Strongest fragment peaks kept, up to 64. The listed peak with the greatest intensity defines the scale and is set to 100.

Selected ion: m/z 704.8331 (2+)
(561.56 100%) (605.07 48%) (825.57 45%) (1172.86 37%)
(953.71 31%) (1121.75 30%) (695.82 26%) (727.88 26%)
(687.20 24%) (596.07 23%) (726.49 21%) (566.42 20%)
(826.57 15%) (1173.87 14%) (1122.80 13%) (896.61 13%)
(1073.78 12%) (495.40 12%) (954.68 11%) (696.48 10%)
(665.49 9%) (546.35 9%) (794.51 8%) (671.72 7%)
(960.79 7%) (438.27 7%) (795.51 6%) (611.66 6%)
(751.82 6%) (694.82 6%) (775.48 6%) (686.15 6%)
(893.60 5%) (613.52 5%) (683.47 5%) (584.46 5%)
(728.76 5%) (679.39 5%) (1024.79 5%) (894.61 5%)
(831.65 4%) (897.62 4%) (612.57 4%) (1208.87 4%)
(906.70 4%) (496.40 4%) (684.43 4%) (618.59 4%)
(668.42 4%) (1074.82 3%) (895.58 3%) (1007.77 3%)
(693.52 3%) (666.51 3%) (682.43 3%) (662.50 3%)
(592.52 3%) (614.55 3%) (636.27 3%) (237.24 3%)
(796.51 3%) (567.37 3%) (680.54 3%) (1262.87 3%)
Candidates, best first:
1. EASPAGAVDDTTFK	99%
Elemental formula: C60H93N15O24
Calculated monoisotopic mass: 1407.6518 Da
Precursor mass error: -0.1 ppm
Bond coverage: 7 of 13
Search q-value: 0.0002
Protein match: Thioredoxin domain-containing protein (SELMODRAFT_167916, D8R4D5)
Observed mass: 1407.652 Da
Stretches of unproven order: E1-A2, D9-K14
Identified fragments:
561.56: y11²⁺
605.07: y12²⁺
825.57: y7
953.71: y9
1121.75: y11
695.82: precursor-H2O²⁺
596.07: y12-H2O²⁺
726.49: y6
566.42: b7-H2O
826.57: y7 iso1
1122.80: y11 iso1
896.61: y8
495.40: b6-H2O
954.68: y9 iso1
665.49: b8-H2O
438.27: b5-H2O
683.47: b8
584.46: b7
1024.79: y10
897.62: y8 iso1
1208.87: y12
666.51: b8-H2O iso1
567.37: b7-H2O iso1

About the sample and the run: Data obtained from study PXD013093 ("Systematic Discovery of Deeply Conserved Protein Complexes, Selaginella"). Species sampled: Selaginella moellendorffii. Co-fractionation mass spectrometry of a native protein extract from the spike moss Selaginella moellendorffii to discover conserved protein complexes. One extract from green tissue was separated by size exclusion chromatography and by a triple-column ion exchange series, and each fraction was analysed by LC-MS/MS. Sample conditions: run type: fraction series; material: green tissue; extract: native protein extract, size exclusion chromatography; fraction: SEC fraction 05. Digestion of the proteins employed trypsin. MS instrument: Orbitrap Fusion Lumos. MS2 resolution: low (0.5 m/z tolerance).